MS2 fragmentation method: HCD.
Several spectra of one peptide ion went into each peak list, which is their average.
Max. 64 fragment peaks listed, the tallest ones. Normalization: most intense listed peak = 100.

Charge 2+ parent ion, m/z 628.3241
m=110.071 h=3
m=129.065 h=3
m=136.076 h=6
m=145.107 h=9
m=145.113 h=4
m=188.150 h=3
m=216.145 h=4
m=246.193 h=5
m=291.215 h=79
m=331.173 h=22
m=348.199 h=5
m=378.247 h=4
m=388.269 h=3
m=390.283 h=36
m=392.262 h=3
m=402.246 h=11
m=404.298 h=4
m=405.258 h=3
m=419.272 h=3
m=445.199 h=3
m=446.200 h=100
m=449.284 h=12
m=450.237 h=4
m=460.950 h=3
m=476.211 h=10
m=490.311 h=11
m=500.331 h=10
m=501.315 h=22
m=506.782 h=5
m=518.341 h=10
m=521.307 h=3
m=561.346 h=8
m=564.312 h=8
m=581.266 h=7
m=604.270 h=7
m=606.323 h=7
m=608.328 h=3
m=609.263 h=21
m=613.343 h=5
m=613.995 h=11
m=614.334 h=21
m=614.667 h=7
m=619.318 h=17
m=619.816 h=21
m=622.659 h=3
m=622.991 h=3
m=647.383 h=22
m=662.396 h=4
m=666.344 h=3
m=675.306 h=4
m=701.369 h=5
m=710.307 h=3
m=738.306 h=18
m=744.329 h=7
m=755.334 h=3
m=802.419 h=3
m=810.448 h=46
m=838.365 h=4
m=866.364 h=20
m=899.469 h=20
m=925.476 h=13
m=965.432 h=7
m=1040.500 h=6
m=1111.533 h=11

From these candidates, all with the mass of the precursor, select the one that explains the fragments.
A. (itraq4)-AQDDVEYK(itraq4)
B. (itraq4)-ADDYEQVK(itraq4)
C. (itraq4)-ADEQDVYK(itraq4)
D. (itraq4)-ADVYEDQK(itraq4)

Answer: B
In terms of matched b and y ions, the counts are 4 for A, 14 for B, 6 for C and 7 for D.

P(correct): 0.99
Peak annotations: 446.200 b3; 291.215 y1; 810.448 y5; 390.283 y2; 647.383 y4; 331.173 b2; 501.315 y3-NH3; 619.816 precursor-NH3 2+; 609.263 b4; 866.364 b6; 738.306 b5; 619.318 precursor-H2O 2+; 925.476 y6; 518.341 y3; 500.331 y3-H2O; 145.107 whole tag; 581.266 a4; 965.432 b7; 1040.500 y7; 136.076 immonium Y; 216.145 b1; 838.365 a6; 710.307 a5; 188.150 a1